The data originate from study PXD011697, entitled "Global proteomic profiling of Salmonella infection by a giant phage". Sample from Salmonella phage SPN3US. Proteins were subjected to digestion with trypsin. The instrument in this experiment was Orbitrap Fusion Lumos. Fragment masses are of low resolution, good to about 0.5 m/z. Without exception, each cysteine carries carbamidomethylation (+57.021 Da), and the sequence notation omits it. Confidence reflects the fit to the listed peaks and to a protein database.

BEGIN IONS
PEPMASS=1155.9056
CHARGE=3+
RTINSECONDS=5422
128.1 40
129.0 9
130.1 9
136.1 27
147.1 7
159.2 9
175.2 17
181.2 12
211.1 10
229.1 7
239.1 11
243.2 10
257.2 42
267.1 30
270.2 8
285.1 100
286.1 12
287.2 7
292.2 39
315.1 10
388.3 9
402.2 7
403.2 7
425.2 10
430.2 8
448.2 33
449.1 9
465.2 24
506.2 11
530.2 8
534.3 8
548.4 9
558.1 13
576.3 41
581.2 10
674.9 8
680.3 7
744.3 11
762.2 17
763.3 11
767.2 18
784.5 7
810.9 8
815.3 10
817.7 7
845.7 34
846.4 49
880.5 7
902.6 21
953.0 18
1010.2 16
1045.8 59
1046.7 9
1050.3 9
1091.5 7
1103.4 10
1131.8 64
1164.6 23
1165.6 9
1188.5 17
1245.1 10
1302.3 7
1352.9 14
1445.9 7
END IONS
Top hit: [+42.0106]-LEYQWTNNIGDANTIGTRPDNGLLSVGVSYR
Confidence: 85%
Other contenders: none close
Elemental formula: C151H233N43O51
Calculated monoisotopic mass: 3464.6961 Da
Intensity explained: 71%
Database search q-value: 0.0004
Order taken from the database: L1-E2, D11-A12, T17-D20, N21-L23, L24-S25, G27-V28, S29-Y30
Interpreted peaks: {"y1": 175.2, "y3": 425.2, "y5": 581.2, "y6": 680.3, "y8": 880.5, "y11": 1164.6, "y15 2+": 817.7, "y16 2+": 846.4, "y17 2+": 902.6, "y18 2+": 953.0, "y19 2+": 1010.2, "y21 2+": 1103.4, "y22 2+": 1131.8, "y23 2+": 1188.5, "y24 2+": 1245.1, "y25 2+": 1302.3, "y26 2+": 1352.9, "y27 2+": 1445.9, "b2": 285.1, "b3": 448.2, "b4": 576.3, "b5": 762.2, "b8": 1091.5, "y4-H2O": 506.2, "b2-H2O": 267.1, "b3-H2O": 430.2, "b4-H2O": 558.1, "b5-H2O": 744.3, "a1": 128.1, "a2": 257.2, "y7 or y14 2+": 767.2, "y20 2+ or b18 2+": 1045.8, "imm Y": 136.1, "imm W": 159.2, "b3 isotope": 449.1, "y11 isotope": 1165.6}